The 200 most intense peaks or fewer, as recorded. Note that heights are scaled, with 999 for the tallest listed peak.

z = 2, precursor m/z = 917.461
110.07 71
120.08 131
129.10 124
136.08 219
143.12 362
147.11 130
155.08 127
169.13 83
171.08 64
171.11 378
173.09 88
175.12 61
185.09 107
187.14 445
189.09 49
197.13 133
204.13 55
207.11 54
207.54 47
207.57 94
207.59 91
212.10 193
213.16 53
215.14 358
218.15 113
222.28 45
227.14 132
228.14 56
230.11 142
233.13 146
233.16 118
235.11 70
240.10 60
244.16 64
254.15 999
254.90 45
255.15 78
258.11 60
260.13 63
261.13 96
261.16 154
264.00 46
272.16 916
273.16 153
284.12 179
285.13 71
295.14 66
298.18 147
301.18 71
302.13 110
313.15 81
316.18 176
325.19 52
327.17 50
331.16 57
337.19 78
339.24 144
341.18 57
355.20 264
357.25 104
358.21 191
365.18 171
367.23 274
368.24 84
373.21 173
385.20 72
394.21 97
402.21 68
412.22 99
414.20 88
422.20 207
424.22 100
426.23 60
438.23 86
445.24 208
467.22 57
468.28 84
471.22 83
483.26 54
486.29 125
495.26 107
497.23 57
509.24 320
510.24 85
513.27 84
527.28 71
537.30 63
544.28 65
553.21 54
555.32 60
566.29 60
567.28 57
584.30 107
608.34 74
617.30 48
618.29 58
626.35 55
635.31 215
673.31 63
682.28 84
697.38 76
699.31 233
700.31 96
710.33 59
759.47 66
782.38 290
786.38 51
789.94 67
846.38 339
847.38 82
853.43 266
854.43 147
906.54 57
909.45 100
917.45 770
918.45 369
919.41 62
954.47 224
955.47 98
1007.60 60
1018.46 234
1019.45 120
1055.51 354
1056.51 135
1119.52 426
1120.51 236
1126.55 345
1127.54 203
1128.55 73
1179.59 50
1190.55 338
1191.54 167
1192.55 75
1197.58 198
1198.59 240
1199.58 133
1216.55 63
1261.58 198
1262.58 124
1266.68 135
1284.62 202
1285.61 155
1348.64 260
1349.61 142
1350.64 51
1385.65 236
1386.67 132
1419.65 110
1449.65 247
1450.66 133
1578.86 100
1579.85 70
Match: GITITSAATTAFW[+3.9949]SGM[+15.9949]AK 90%
PTMs: oxidation to kynurenine on W13 and oxidation on M16
Formula: C80H128N20O27S
Calculated mass: 1832.8979 Da
Bond coverage: 15 of 17
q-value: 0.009
Fragment annotation: 147.11: y1, 218.15: y2, 365.18: y3, 422.20: y4, 509.24: y5, 699.31: y6, 846.38: y7, 1018.46: y9, 1119.52: y10, 1190.55: y11, 1261.58: y12, 1348.64: y13, 1449.65: y14, 171.11: b2, 272.16: b3, 486.29: b5, 129.10: y1-18, 301.18: y3-64, 358.21: y4-64, 445.24: y5-64, 635.31: y6-64, 682.28: y6-17, 782.38: y7-64, 1055.51: y10-64, 1126.55: y11-64, 1197.58: y12-64, 1284.62: y13-64, 254.15: b3-18, 367.23: b4-18, 468.28: b5-18, 555.32: b6-18, 626.35: b7-18, 697.38: b8-18, 143.12: a2, 244.16: a3, 917.45: precursor(2+), 212.10: int. SAA-18, 230.11: int. SAA, 260.13: int. TSA, 298.18: int. TIT-18, 316.18: int. TIT, 331.16: int. TSAA, 373.21: int. ITSA, 120.08: Imm-F, 255.15: b3-18 iso1, 273.16: b3 iso1, 368.24: b4-18 iso1, 510.24: y5 iso1, 700.31: y6 iso1, 847.38: y7 iso1, 1056.51: y10-64 iso1, 1120.51: y10 iso1, 1191.54: y11 iso1, 1192.55: y11 iso2, 1198.59: y12-64 iso1, 1262.58: y12 iso1, 1285.61: y13-64 iso1, 1450.66: y14 iso1

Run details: Peptides were produced with trypsin as the protease. Instrument: Q Exactive, HCD.